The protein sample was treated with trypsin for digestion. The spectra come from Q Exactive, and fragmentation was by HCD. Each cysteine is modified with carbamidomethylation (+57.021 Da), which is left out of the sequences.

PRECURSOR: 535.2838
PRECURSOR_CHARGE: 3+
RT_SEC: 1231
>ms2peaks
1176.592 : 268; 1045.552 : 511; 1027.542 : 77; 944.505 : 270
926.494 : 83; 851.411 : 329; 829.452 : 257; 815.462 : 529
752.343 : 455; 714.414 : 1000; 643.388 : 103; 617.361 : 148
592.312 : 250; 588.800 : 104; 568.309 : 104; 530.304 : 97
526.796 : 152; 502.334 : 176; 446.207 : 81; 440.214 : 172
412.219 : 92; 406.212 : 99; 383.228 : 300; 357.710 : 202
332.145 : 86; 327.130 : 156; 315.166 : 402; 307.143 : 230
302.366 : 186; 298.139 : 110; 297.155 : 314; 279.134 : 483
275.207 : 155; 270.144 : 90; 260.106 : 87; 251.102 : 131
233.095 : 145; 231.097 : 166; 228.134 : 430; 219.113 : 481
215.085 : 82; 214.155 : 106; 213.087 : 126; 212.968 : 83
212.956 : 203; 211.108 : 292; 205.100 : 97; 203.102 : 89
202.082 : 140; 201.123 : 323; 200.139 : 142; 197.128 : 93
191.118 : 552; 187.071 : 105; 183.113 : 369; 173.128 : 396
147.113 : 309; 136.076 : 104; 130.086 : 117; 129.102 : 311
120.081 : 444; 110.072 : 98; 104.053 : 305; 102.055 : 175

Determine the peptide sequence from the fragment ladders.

A precursor at m/z 535.2838 with charge 3+ means a neutral mass of 1602.830 Da.

y ions: C-terminus first, starting mass water plus a proton (19.018):
y1 147.113: +128.095 = K
y2 275.207: +128.094 = K
y4 502.334: +227.127 = possibly A + R, or L/I + N, or Q + V (order not shown)
y5 617.361: +115.027 = D
y6 714.414: +97.053 = P
y7 815.462: +101.048 = T
y8 944.505: +129.043 = E
y9 1045.552: +101.047 = T
y10 1176.592: +131.040 = M
MH+ - last y ion: 427.24 = a gap of unknown composition

From a start of one proton (1.007), the b ions read from the N-terminal end:
b2 228.134: +227.127 = possibly A + R, or L/I + N, or Q + V (order not shown)
b3 315.166: +87.032 = S

From b 315.166, y 1176.592 and the neutral mass: 113.09 = L/I

Partial sequence: {227.127}SLMTETPD{227.127}KK. L = Leu or Ile.

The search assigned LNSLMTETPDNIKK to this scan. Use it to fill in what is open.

LN accounts for the 227.127 gap (calc. 227.127).
NI accounts for the 227.127 gap (calc. 227.127).
Its calculated mass is 1602.829 Da, and the precursor gives 1602.830.

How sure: secure
Fragment matches:
Imm-E	102.055
Imm-M	104.053
y_1-H2O	129.102
y_1-NH3	130.086
y_1	147.113
internal SL-CO	173.128
internal SL-H2O	183.113
a_2	200.139
internal SL	201.123
internal NS	202.082
internal TE-CO	203.102
internal MT-CO	205.100
b_2-NH3	211.108
internal PD	213.087
internal MT-H2O	215.085
b_2	228.134
internal TE	231.097
internal MT	233.095
y_2	275.207
b_3-H2O	297.155
b_3-NH3	298.139
b_3	315.166
internal PDN	327.130
internal TET	332.145
y_6(2+)	357.710
internal PDNI	440.214
internal NSLM	446.207
y_4	502.334
internal PDNIK	568.309
y_10(2+)	588.800
y_5	617.361
y_6	714.414
y_7	815.462
y_8-H2O	926.494
y_8	944.505
y_9-H2O	1027.542
y_9	1045.552
y_10	1176.592